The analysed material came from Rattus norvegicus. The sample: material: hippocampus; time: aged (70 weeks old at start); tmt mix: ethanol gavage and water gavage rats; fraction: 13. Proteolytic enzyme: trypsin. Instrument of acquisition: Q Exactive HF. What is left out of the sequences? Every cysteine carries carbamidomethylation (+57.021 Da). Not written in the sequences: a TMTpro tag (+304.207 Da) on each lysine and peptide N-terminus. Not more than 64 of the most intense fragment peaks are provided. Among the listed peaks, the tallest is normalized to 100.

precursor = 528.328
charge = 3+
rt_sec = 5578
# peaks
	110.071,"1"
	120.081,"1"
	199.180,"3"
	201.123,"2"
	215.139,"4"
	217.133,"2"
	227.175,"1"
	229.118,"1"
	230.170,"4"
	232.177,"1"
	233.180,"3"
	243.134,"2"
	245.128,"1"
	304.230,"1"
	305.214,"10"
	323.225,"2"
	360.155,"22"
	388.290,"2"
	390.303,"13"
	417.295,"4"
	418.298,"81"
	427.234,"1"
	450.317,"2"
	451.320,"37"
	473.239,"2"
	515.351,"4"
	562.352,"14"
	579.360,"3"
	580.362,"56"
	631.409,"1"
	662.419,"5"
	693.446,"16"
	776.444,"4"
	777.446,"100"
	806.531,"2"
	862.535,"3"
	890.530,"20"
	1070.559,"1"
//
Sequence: IPFDLLEK (almost certain)
PTMs: only the fixed ones
Marked peaks: y(1) +K = 451.32, y(2) +E = 580.36, y(3) +L = 693.45, y(4) +L = 806.53, b(1) +I = 418.30, b(2) +P = 515.35, b(3) +F = 662.42, b(4) +D = 777.45, b(5) +L = 890.53, y(2)-H2O = 562.35, a(1) = 390.30, a(5) = 862.54, internal LL-CO = 199.18, internal DL-CO = 201.12, internal LE-CO = 215.14, internal PF-CO = 217.13, internal LL = 227.18, internal DL = 229.12, internal LE = 243.13, internal PF = 245.13, internal PFD = 360.16, internal PFDL = 473.24, immonium F = 120.08, tag ion = 305.21